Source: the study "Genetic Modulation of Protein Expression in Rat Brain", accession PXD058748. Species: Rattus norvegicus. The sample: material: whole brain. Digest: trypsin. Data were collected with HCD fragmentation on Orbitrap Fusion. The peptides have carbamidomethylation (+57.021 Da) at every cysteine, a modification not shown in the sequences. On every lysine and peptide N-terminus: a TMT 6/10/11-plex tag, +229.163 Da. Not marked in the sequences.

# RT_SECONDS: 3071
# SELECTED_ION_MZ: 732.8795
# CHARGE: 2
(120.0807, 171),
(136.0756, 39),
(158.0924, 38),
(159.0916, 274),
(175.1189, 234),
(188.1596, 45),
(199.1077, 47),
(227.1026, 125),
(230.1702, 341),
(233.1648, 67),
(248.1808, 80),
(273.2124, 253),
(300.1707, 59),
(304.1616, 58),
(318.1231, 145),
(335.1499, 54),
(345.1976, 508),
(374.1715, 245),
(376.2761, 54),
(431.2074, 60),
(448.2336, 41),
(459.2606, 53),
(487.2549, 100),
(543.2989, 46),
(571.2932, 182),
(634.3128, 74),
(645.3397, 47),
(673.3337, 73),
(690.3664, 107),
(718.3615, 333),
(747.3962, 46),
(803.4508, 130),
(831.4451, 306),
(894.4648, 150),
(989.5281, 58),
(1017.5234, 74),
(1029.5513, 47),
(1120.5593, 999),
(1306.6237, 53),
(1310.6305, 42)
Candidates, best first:
* DPEFLWLCR 99%
Precursor error: +0.7 ppm
Explained intensity: 86%
Backbone bonds with an ion: 7 of 8
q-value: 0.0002
Source protein: Type II inositol 1,4,5-trisphosphate 5-phosphatase (Inpp5b, D4A2N2)
Protein positions: 138-146
Observed mass: 1463.744 Da
Order taken from the database: P2-E3
Annotation: imm(F) at 120.0807 | y1-NH3 at 158.0924 | imm(W) at 159.0916 | y1 at 175.1189 | internal-PE-CO at 199.1077 | internal-PE at 227.1026 | cleaved tag at 230.1702 | internal-LW at 300.1707 | y2-NH3 at 318.1231 | y2 at 335.1499 | b1 at 345.1976 | internal-PEF at 374.1715 | y3-NH3 at 431.2074 | y3 at 448.2336 | internal-PEFL at 487.2549 | a3 at 543.2989 | b3 at 571.2932 | y4 at 634.3128 | internal-PEFLW at 673.3337 | a4 at 690.3664 | b4 at 718.3615 | y5 at 747.3962 | a5 at 803.4508 | b5 at 831.4451 | y6 at 894.4648 | a6 at 989.5281 | b6 at 1017.5234 | y8 at 1120.5593